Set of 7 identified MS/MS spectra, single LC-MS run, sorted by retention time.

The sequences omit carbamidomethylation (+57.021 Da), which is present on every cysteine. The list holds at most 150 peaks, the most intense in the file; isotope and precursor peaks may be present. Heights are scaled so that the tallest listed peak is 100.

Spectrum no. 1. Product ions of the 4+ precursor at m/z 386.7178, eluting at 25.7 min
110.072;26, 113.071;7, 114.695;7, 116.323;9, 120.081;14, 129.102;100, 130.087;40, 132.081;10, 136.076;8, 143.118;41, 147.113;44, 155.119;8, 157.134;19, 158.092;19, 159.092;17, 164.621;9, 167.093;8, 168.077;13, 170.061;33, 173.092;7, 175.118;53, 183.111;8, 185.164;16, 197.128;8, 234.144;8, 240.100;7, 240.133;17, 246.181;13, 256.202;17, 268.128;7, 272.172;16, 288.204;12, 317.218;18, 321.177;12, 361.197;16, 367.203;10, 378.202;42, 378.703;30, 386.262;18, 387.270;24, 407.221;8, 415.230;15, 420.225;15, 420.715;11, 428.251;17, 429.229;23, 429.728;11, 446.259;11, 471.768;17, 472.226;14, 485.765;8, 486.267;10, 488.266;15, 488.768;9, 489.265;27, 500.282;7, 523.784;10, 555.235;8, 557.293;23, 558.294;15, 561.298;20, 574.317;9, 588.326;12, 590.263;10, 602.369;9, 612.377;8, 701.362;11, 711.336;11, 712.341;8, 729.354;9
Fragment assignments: y1 +K at 147.11, y2 +V at 246.18, y3 +A at 317.22, y4 +E at 446.26, y5 +Q at 574.32, b8++ at 429.23, b9++ +I at 485.77, y1-H2O at 129.10, y1-NH3 at 130.09, y4-H2O at 428.25, y5-NH3 at 557.29, b2-NH3 at 183.11, b3-NH3 at 240.13, b8-H2O++ at 420.23, b8-NH3++ at 420.72, internal RETI at 500.28, b8++ isotope at 429.73, b9++ isotope at 486.27, y5-NH3 isotope at 558.29
Call: KAGVDRETIQEAVK [0.90]
Mods: none; Formula: C65H114N20O23; Monoisotopic mass: 1542.8366 Da; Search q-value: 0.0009; From protein: Alkyl hydroperoxide reductase AhpD (ahpD, A0ABY6IEJ6); Order taken from the database: K1-T8

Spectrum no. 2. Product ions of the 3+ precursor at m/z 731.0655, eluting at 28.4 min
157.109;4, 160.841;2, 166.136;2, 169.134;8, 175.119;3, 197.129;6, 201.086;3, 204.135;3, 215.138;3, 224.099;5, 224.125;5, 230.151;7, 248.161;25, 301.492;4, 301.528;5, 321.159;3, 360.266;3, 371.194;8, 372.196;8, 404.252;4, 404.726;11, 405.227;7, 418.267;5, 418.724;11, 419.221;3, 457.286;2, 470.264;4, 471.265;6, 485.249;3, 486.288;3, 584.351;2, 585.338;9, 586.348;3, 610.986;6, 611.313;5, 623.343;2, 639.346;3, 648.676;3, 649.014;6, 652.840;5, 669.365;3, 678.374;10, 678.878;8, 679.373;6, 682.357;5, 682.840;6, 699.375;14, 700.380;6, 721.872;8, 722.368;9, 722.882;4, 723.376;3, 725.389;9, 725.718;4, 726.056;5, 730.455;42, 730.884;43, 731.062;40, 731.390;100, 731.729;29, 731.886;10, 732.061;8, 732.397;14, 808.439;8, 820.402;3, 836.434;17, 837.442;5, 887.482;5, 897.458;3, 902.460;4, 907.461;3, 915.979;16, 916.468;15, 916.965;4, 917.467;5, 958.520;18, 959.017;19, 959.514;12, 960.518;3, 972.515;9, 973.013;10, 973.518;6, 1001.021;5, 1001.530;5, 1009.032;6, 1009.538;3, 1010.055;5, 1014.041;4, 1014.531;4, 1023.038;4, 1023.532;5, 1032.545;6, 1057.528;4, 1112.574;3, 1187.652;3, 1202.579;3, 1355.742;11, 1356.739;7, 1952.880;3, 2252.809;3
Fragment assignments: y2 +TK at 248.16, y4 +GI at 418.27, y11 at 1187.65, y13 +PA at 1355.74, y13++ at 678.37, b5 at 585.34, b7 +GG at 699.38, b8 +H at 836.43, b8++ at 418.72, b13++ at 652.84, b18++ at 915.98, b19++ +I at 972.52, b20++ +T at 1023.04, y2-H2O at 230.15, y13-H2O++ at 669.37, y20-H2O++ at 1009.03, b7-NH3 at 682.36, b9-NH3 at 916.47, b18-NH3++ at 907.46, b20-H2O++ at 1014.04, a8 at 808.44, parent-NH3+++ at 725.39, parent+++ at 731.06, internal IT-H2O at 197.13, internal IT at 215.14, internal ASGR at 372.20, y13++ isotope at 678.88, b7 isotope at 700.38, parent-NH3+++ isotope at 725.72, parent-NH3+++ 2nd isotope at 726.06, parent+++ isotope at 731.39, parent+++ 2nd isotope at 731.73, parent+++ 3rd isotope at 732.06, b8 isotope at 837.44, b9-NH3 isotope at 917.47, b19++ isotope at 973.01, b19++ 2nd isotope at 973.52, y20-H2O++ isotope at 1009.54, b20++ isotope at 1023.53, y13 isotope at 1356.74
Call: RVVTEGGHPASGRPQLMGITK [0.90]
Mods: none; Formula: C93H159N31O28S; Monoisotopic mass: 2190.1692 Da; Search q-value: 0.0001; From protein: DNA-directed RNA polymerase subunit beta' (rpoC, A0ABY6I9X6); Order taken from the database: R1-E5, P9-A10, S11-R13, P14-M17

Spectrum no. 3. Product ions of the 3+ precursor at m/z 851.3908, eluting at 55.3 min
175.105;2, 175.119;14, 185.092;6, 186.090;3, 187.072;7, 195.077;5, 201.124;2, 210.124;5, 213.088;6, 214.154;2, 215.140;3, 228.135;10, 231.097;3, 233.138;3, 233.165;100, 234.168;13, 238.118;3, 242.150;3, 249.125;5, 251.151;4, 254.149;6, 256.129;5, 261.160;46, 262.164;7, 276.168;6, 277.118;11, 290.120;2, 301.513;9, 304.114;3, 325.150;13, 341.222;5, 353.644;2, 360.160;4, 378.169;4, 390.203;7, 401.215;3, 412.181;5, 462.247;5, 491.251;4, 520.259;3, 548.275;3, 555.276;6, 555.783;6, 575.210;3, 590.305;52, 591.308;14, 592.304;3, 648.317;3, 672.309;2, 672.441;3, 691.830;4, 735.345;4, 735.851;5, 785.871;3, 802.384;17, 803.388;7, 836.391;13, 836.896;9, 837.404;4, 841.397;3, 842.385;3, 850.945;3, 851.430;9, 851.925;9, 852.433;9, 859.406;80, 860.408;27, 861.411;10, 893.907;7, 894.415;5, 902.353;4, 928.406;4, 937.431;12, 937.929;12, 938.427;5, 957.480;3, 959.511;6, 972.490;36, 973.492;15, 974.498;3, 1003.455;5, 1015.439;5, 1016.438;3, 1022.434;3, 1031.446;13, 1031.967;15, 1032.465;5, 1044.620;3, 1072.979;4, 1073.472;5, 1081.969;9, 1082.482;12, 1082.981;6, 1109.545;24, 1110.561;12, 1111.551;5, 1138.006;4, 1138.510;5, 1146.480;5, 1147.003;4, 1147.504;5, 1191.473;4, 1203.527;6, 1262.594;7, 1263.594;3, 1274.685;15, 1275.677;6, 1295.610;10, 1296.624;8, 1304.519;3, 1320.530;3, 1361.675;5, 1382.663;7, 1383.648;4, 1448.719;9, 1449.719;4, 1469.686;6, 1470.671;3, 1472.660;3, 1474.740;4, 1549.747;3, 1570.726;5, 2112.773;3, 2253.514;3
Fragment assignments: y1 +R at 175.12, y2 +T at 276.17, y3 +W at 462.25, y5 +GA at 590.31, y7 +PD at 802.38, y8 +G at 859.41, y9 +L at 972.49, y10 +H at 1109.55, y10++ at 555.28, y11 +W at 1295.61, y11++ at 648.32, y12 +S at 1382.66, y12++ at 691.83, y13 +S at 1469.69, y13++ at 735.35, y14 +T at 1570.73, y14++ at 785.87, y15++ +T at 836.39, y16++ +D at 893.91, y17++ +S at 937.43, y19++ +GM at 1031.45, y20++ +T at 1081.97, y21++ +E at 1146.48, b2 +LF at 261.16, b3 +E at 390.20, b4 +T at 491.25, b5 +G at 548.28, y8-H2O at 841.40, y8-NH3 at 842.39, y17-H2O++ at 928.41, y19-H2O++ at 1022.43, y20-H2O++ at 1072.98, y21-NH3++ at 1138.01, a2 at 233.17, internal PD-CO at 185.09, internal PD at 213.09, internal ET at 231.10, internal FE-CO at 249.13, internal HL at 251.15, internal FE at 277.12, internal SDT at 304.11, a2 isotope at 234.17, b2 isotope at 262.16, y10++ isotope at 555.78, y5 isotope at 591.31, y13++ isotope at 735.85, y7 isotope at 803.39, y15++ isotope at 836.90, y15++ 2nd isotope at 837.40, y8 isotope at 860.41, y8 2nd isotope at 861.41, y16++ isotope at 894.42, y17++ isotope at 937.93, y17++ 2nd isotope at 938.43, y9 isotope at 973.49, y9 2nd isotope at 974.50, y20-H2O++ isotope at 1073.47, y21-NH3++ isotope at 1138.51, y11 isotope at 1296.62
Call: LFETGMSDTTSSWHLGPDGAWTR [0.99]
Mods: none; Formula: C112H162N30O37S; Monoisotopic mass: 2551.1438 Da; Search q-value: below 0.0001; Order taken from the database: L1-F2, P17-D18, G19-A20

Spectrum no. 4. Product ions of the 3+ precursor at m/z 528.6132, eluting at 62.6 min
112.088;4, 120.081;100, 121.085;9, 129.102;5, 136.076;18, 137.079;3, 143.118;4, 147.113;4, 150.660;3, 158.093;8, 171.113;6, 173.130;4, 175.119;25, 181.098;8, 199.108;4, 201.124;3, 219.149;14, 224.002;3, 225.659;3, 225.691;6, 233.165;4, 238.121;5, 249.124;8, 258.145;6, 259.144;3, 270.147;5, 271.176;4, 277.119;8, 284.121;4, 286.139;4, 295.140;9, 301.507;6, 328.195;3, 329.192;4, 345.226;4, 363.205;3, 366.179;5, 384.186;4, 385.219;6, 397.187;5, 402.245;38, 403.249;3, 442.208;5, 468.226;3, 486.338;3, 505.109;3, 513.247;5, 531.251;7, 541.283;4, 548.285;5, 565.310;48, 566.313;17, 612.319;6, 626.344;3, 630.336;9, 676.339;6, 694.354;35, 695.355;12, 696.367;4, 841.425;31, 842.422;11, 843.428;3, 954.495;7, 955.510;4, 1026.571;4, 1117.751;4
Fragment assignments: y1 +R at 175.12, y3 +GL at 345.23, y4 +G at 402.25, y5 +Y at 565.31, y6 +E at 694.35, y7 +F at 841.43, y8 +L at 954.50, y11++ +PTA at 612.32, b7 at 630.34, y1-NH3 at 158.09, y2-NH3 at 271.18, y3-NH3 at 328.20, y4-NH3 at 385.22, y5-NH3 at 548.29, y6-H2O at 676.34, b6-H2O at 541.28, a2 at 219.15, internal GL-CO at 143.12, internal GL at 171.11, internal PT-H2O at 181.10, internal PT at 199.11, internal FE-CO at 249.12, internal PTA at 270.15, internal FE at 277.12, immonium R-NH3 at 112.09, immonium F at 120.08, immonium Y at 136.08, immonium F isotope at 121.09, immonium Y isotope at 137.08, y4 isotope at 403.25, y5 isotope at 566.31, y6 isotope at 695.36, y7 isotope at 842.42, y7 2nd isotope at 843.43
Call: VFGGPTALFEYGGLR [0.99]
Mods: none; Formula: C75H110N18O20; Monoisotopic mass: 1582.8144 Da; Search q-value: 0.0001; Order taken from the database: V1-G4, P5-A7, G13-L14

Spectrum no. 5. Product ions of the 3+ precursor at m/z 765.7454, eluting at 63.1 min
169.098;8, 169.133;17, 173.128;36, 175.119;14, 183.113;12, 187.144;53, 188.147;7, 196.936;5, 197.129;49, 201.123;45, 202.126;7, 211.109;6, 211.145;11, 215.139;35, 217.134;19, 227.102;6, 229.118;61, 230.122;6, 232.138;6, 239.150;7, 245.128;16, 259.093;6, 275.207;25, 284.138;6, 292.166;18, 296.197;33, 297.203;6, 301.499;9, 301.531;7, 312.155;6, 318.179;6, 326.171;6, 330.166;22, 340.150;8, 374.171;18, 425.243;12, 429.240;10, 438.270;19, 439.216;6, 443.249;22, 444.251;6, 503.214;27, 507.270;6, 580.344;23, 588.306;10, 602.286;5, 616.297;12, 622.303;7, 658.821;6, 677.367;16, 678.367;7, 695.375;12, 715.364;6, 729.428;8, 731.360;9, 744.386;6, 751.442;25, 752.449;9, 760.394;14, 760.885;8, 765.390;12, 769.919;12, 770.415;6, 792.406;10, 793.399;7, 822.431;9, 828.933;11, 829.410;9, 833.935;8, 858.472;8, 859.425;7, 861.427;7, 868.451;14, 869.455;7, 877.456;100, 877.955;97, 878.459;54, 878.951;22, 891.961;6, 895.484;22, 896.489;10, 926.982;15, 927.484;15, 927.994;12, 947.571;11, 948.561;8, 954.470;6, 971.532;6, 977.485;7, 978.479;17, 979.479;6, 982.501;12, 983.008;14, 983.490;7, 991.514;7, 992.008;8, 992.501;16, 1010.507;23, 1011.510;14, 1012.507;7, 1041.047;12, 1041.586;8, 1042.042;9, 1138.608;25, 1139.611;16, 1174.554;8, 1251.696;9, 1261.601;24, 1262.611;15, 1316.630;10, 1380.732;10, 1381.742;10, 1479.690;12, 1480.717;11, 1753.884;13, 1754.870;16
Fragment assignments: y2 +KK at 275.21, y3 +Y at 438.27, y5 +AA at 580.34, y6 +D at 695.38, y8 +SL at 895.48, y9 +D at 1010.51, y10 +K at 1138.61, y11 +L at 1251.70, y12 +E at 1380.73, y14++ +FE at 828.93, y15 +P at 1753.88, y15++ at 877.46, y16++ +V at 926.98, y17++ +E at 991.51, y18++ +V at 1041.05, b2 +LT at 215.14, b4 +VE at 443.25, b13++ at 744.39, y6-H2O at 677.37, y9-H2O at 992.50, y15-H2O++ at 868.45, y17-H2O++ at 982.50, b2-H2O at 197.13, b3-H2O at 296.20, b4-H2O at 425.24, b14-NH3++ at 792.41, a2 at 187.14, internal TV-CO at 173.13, internal TV-H2O at 183.11, internal TV at 201.12, internal VE-H2O at 211.11, internal PF-CO at 217.13, internal VE at 229.12, internal PF at 245.13, internal EE at 259.09, internal YK at 292.17, internal TVE-H2O at 312.16, internal EVP at 326.17, internal TVE at 330.17, internal PFE at 374.17, internal PFEE at 503.21, internal PFEEL at 616.30, a2 isotope at 188.15, internal TV isotope at 202.13, internal VE isotope at 230.12, b3-H2O isotope at 297.20, b4 isotope at 444.25, y6-H2O isotope at 678.37, y15++ isotope at 877.96, y15++ 2nd isotope at 878.46, y8 isotope at 896.49, y16++ isotope at 927.48, y16++ 2nd isotope at 927.99, y17-H2O++ isotope at 983.01, y17++ isotope at 992.01, y9 isotope at 1011.51, y9 2nd isotope at 1012.51, y10 isotope at 1139.61, y12 isotope at 1381.74
Call: LTVEVPFEELKDSLDAAYKK [0.99]
Mods: none; Formula: C105H167N23O34; Monoisotopic mass: 2294.2046 Da; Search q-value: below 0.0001; From protein: Trigger factor (tig, A0ABY6I559); Order taken from the database: L1-T2, F7-E8

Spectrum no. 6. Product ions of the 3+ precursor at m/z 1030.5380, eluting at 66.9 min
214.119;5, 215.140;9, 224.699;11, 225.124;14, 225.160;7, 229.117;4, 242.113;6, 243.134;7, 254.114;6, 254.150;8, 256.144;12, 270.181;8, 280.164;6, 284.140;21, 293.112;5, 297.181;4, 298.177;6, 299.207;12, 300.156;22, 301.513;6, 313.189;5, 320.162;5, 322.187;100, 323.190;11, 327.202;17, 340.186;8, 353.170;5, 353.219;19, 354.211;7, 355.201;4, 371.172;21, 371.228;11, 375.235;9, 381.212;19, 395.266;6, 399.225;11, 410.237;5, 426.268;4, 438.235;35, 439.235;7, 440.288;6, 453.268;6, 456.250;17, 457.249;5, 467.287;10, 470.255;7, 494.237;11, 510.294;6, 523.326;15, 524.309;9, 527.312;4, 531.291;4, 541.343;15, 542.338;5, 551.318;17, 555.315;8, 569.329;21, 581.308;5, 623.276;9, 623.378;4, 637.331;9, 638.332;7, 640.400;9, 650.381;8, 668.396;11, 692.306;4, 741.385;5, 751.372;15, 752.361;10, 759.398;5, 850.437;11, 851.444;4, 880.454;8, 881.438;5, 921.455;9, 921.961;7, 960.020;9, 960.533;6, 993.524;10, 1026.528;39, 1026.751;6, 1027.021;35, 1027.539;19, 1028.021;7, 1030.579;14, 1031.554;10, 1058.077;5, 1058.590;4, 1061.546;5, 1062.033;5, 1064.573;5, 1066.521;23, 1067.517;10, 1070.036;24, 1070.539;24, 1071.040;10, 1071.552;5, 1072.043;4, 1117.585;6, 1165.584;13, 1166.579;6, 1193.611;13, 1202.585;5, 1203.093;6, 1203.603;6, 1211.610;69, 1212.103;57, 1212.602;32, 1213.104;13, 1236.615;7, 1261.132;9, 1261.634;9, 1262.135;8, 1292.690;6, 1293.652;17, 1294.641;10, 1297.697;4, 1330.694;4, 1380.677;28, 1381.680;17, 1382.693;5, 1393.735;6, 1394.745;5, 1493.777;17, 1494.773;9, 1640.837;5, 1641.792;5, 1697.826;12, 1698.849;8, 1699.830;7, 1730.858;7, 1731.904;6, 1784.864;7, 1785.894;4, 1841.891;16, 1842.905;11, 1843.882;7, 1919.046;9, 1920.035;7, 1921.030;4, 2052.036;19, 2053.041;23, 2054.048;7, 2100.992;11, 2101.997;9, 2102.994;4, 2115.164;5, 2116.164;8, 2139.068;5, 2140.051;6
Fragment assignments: y2 +FR at 322.19, y4 +GD at 494.24, y5 +E at 623.28, y6 +K at 751.37, y7 +V at 850.44, y9 +SE at 1066.52, y10 +V at 1165.58, y11 +A at 1236.62, y12 +G at 1293.65, y13 +S at 1380.68, y14 +L at 1493.78, y15 +F at 1640.84, y16 +G at 1697.83, y17 +S at 1784.86, y18 +G at 1841.89, y18++ at 921.46, y20 +PL at 2052.04, y20++ at 1026.53, y21 +S at 2139.07, y21++ at 1070.04, y23++ +PW at 1211.61, y24++ +V at 1261.13, b2 +EL at 243.13, b3 +G at 300.16, b4 +V at 399.23, b5 +G at 456.25, b6 +I at 569.33, b7 +V at 668.40, y21-NH3++ at 1061.55, y23-H2O++ at 1202.59, b2-H2O at 225.12, b4-H2O at 381.21, b5-H2O at 438.24, b6-H2O at 551.32, b7-H2O at 650.38, b11-H2O at 1117.59, a2 at 215.14, a4 at 371.23, a7 at 640.40, internal GVG at 214.12, internal EV at 229.12, internal PW-CO at 256.14, internal LGV at 270.18, internal SPL-H2O at 280.16, internal PW at 284.14, internal SPL at 298.18, internal LGVG at 327.20, internal PWS at 371.17, internal PWSPL at 581.31, internal PWSPLG at 638.33, y2 isotope at 323.19, b5-H2O isotope at 439.24, b5 isotope at 457.25, y7 isotope at 851.44, y18++ isotope at 921.96, y20++ isotope at 1027.02, y9 isotope at 1067.52, y21++ isotope at 1070.54, y21++ 2nd isotope at 1071.04, y10 isotope at 1166.58, y23-H2O++ isotope at 1203.09, y23-H2O++ 2nd isotope at 1203.60, y23++ isotope at 1212.10, y23++ 2nd isotope at 1212.60, y23++ 3rd isotope at 1213.10, y24++ isotope at 1261.63, y24++ 2nd isotope at 1262.14, y13 isotope at 1381.68, y13 2nd isotope at 1382.69, y14 isotope at 1494.77, y18 isotope at 1842.91, y20 isotope at 2053.04, y20 2nd isotope at 2054.05
Call: ELGVGIVPWSPLGSGFLSGAVSEVKEGDFR [0.99]
Mods: none; Formula: C141H217N35O43; Monoisotopic mass: 3088.5870 Da; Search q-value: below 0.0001; Order taken from the database: E1-L2, P8-W9, P11-L12, S22-E23, G27-D28, F29-R30

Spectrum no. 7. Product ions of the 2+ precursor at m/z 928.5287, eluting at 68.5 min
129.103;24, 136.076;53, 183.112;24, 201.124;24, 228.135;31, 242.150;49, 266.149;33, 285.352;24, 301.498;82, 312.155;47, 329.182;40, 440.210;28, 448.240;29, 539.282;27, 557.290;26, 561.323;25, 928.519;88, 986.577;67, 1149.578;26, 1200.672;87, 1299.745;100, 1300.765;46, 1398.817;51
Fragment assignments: y4 at 448.24, y5 +L at 561.32, y9 at 986.58, y11 +DV at 1200.67, y12 +V at 1299.75, y13 +V at 1398.82, b5 at 557.29, y1-H2O at 129.10, b3-H2O at 312.16, b4-H2O at 440.21, b5-H2O at 539.28, parent++ at 928.52, internal SL-H2O at 183.11, internal SL at 201.12, internal QV at 228.14, internal LQ at 242.15, internal SLQ at 329.18
Call: ESLQVVDVAQLLLDSVK [0.90]
Mods: none; Formula: C82H142N20O28; Monoisotopic mass: 1855.0302 Da; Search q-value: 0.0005; From protein: (Fe-S)-binding protein (OGH68_19520, A0ABY6I8W3); Order taken from the database: E1-Q4, D7-V8, A9-L12, D14-K17

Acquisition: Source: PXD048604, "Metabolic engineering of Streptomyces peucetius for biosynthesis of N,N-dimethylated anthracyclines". organism=Streptomyces peucetius subsp. caesius. The digest was prepared with trypsin. MS instrument: Q Exactive HF | fragmentation: HCD.